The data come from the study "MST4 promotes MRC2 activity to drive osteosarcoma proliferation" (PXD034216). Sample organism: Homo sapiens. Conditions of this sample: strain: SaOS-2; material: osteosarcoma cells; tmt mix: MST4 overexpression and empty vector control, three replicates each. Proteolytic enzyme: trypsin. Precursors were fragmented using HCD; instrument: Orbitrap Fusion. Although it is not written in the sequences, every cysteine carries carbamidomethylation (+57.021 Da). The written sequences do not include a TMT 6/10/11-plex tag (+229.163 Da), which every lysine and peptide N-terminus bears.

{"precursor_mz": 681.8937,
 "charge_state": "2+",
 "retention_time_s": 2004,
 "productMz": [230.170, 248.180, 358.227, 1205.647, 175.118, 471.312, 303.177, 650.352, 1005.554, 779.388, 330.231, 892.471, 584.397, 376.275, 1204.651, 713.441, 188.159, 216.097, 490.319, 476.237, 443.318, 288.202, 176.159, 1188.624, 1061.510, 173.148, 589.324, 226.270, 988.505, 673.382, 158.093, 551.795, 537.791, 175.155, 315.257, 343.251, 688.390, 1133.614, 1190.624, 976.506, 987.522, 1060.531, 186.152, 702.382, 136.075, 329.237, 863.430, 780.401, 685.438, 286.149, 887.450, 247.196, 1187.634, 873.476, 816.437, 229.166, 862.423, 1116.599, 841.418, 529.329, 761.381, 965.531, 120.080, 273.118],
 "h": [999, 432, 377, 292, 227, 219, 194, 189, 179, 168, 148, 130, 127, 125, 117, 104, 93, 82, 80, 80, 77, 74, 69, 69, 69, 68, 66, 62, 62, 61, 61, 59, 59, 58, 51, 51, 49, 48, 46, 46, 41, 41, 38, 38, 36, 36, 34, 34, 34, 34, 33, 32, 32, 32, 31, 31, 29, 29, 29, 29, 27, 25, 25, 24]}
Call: QLLECNK 99%
Modified residues: only the fixed ones; Elemental formula: C53[13C]8H105N13[15N]2O17S; Precursor error: -1.0 ppm; Explained intensity: 49%; Bond coverage: 6 of 6; Precursor neutral mass: 1361.773 Da; Residues whose order the peaks leave open: none
Fragment ions: [(376.275, "y1"), (490.319, "y2"), (650.352, "y3"), (779.388, "y4"), (892.471, "y5"), (1005.554, "y6"), (358.227, "b1"), (471.312, "b2"), (584.397, "b3"), (713.441, "b4"), (873.476, "b5"), (987.522, "b6"), (761.381, "y4-H2O"), (330.231, "a1"), (443.318, "a2"), (673.382, "parent-NH3++"), (230.170, "tag ion")]